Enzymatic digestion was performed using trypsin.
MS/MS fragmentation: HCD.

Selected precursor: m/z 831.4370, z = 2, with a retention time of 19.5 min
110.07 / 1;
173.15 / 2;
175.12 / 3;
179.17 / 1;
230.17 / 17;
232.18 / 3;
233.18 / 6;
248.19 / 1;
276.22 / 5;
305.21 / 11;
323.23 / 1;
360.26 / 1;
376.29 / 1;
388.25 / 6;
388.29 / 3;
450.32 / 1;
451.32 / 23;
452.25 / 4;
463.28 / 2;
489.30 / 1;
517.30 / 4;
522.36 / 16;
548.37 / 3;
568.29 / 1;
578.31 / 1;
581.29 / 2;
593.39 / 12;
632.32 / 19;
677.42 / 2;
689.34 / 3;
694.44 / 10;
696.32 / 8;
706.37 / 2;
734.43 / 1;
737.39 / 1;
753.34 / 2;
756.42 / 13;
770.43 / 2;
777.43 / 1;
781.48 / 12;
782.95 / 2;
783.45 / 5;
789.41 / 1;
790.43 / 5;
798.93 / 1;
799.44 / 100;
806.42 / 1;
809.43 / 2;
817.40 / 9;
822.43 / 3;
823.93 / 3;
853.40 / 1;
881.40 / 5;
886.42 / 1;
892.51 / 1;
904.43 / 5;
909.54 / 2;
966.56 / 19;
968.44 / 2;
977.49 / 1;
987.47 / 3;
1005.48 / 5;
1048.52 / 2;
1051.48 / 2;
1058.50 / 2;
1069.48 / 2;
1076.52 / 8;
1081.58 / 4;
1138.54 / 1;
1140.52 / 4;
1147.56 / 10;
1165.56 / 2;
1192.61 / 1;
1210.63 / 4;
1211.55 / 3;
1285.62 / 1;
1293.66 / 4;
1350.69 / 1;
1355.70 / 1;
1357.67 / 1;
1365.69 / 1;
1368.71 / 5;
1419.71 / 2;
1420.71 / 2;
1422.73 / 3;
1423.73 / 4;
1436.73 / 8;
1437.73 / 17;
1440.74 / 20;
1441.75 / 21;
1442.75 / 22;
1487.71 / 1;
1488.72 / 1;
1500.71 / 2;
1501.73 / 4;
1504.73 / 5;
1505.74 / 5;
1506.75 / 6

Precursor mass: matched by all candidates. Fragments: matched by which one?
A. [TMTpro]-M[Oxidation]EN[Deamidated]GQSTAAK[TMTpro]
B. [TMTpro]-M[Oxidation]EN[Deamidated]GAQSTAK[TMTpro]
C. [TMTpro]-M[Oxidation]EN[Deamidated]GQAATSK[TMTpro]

A, [TMTpro]-M[Oxidation]EN[Deamidated]GQSTAAK[TMTpro]. Matched b and y ions stand at 18 for A, 12 for B and 12 for C.

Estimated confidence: 99%
Marked peaks:
  451.32 y_1+
  522.36 y_2+
  593.39 y_3+
  694.44 y_4+
  781.48 y_5+
  909.54 y_6+
  966.56 y_7+
  1081.58 y_8+
  1210.63 y_9+
  452.25 b_1+
  581.29 b_2+
  696.32 b_3+
  753.34 b_4+
  881.40 b_5+
  968.44 b_6+
  1069.48 b_7+
  1140.52 b_8+
  1211.55 b_9+
  677.42 y_4-NH3+
  892.51 y_6-NH3+
  1192.61 y_9-H2O+
  517.30 b_2-CH4SO+
  632.32 b_3-CH4SO+
  689.34 b_4-CH4SO+
  817.40 b_5-CH4SO+
  904.43 b_6-CH4SO+
  1005.48 b_7-CH4SO+
  1051.48 b_7-H2O+
  1076.52 b_8-CH4SO+
  1147.56 b_9-CH4SO+
  853.40 a_5+
  799.44 precursor-CH4SO++
  822.43 precursor-H2O++
  305.21 whole tag